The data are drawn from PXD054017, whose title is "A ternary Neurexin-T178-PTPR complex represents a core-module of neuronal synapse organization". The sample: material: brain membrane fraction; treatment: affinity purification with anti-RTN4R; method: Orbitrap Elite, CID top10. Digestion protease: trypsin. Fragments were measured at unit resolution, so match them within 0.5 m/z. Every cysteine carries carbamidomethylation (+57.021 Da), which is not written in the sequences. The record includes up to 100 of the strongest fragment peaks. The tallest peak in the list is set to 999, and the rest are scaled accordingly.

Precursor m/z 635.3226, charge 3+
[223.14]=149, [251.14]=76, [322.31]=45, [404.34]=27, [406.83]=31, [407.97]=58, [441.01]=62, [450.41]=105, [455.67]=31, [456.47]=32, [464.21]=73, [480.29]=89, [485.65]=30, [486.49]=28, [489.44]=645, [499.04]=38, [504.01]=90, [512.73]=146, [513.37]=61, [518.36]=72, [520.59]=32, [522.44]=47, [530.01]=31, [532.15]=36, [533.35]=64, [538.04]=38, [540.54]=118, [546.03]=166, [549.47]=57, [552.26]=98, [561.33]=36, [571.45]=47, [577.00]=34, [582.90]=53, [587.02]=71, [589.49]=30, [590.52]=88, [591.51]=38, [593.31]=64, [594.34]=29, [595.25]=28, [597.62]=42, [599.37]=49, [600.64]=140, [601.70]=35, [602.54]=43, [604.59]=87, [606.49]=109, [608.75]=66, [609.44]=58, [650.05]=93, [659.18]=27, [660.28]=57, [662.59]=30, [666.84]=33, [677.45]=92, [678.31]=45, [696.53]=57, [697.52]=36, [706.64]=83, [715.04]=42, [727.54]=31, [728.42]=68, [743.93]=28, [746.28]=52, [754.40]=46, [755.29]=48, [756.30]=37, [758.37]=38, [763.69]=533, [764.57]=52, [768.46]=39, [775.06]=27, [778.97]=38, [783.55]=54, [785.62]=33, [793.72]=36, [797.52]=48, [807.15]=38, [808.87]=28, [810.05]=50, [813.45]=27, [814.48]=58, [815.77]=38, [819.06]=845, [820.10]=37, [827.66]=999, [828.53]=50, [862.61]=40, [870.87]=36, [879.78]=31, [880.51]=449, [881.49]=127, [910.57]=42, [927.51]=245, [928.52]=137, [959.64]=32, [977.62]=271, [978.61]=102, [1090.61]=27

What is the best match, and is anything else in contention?
  SYQNLAHLPPSYESAVK (confidence 0.99)

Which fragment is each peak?
a2 at 223.14; b2 at 251.14; y4 at 404.34; y9^2 at 489.44; b9^2 at 512.73; y5 at 533.35; y10^2 at 546.03; y15^3 or b10-18^2 at 552.26; b5 or y16^3 at 606.49; y12^2 at 650.05; b6 at 677.45; b6 M+1 at 678.31; y6 at 696.53; y13^2 at 706.64; y14^2 at 763.69; y7 at 783.55; b7 at 814.48; y15^2 at 827.66; y8 at 880.51; y8 M+1 at 881.49; b8 at 927.51; b8 M+1 at 928.52; y9 at 977.62; y9 M+1 at 978.61; y10 at 1090.61

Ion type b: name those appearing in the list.
b2, b6, b7, b8 and b9.

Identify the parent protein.
Protein shisa-6 (Shisa6, Q3UH99, Mus musculus), residues 314 to 330 (shared; other genes: 2).

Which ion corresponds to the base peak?
mz=827.66; ion=y15^2; description=the last 15 residues (QNLAHLPPSYESAVK), charge 2+

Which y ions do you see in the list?
y4, y5, y6, y7, y8, y9, y10, y12, y13, y14 and y15.